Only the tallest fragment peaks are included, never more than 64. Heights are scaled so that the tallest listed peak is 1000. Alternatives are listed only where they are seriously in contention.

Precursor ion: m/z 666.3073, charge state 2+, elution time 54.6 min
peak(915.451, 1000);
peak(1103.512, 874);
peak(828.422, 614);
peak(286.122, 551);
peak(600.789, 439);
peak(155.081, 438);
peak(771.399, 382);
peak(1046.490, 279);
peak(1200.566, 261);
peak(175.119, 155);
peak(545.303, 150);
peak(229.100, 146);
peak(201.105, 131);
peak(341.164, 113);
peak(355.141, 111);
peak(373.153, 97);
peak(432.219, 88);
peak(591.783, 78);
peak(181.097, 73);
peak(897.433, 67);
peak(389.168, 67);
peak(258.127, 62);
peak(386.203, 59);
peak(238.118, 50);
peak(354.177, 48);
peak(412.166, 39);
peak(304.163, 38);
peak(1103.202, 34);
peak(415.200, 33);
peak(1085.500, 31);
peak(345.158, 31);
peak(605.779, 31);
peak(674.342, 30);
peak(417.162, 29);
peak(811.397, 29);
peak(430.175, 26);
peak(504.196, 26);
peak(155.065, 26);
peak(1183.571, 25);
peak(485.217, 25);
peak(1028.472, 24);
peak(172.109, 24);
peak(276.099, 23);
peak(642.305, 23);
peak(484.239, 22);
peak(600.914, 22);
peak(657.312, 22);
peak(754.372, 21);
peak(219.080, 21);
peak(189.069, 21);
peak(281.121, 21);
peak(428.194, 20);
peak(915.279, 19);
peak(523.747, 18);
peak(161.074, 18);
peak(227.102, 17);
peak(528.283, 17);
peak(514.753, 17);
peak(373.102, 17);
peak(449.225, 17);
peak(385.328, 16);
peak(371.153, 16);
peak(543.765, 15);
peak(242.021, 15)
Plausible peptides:
* MPGMSGPELQER: 99%
Calculated mass: 1330.6010 Da
Share of listed intensity explained: 87%
Bond coverage: 11 of 11
Protein match: Two component transcriptional regulator, LuxR family (Rmet_1194, Q1LP46)
Protein's organism: Cupriavidus metallidurans
Measured neutral mass: 1330.600 Da
Stretches of unproven order: none
Assignments:
- 155.081: PG internal
- 161.074: GM-CO internal
- 175.119: y1+
- 189.069: GM internal
- 201.105: a2+
- 219.080: MS internal
- 227.102: PE internal
- 229.100: b2+
- 258.127: a3+
- 276.099: GMS internal
- 286.122: b3+
- 304.163: y2+
- 371.153: SGPE internal
- 373.153: PGMS internal
- 386.203: y6++
- 389.168: a4+
- 417.162: b4+
- 430.175: PGMSG internal
- 432.219: y3+
- 449.225: y8-H2O++
- 504.196: b5+
- 523.747: y9++
- 528.283: y4-NH3+
- 545.303: y4+
- 591.783: y11-H2O++
- 600.789: y11++
- 674.342: y5+
- 754.372: y6-NH3+
- 771.399: y6+
- 811.397: y7-NH3+
- 828.422: y7+
- 897.433: y8-H2O+
- 915.451: y8+
- 1046.490: y9+
- 1085.500: y10-H2O+
- 1103.512: y10+
- 1200.566: y11+

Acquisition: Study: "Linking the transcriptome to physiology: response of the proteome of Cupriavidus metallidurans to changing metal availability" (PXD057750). The sample material stems from Cupriavidus metallidurans CH34. Experimental condition: medium: Tris-buffered mineral salt medium with sodium gluconate. Proteolysis: trypsin. Precursors were fragmented using HCD; instrument: Orbitrap Exploris 480.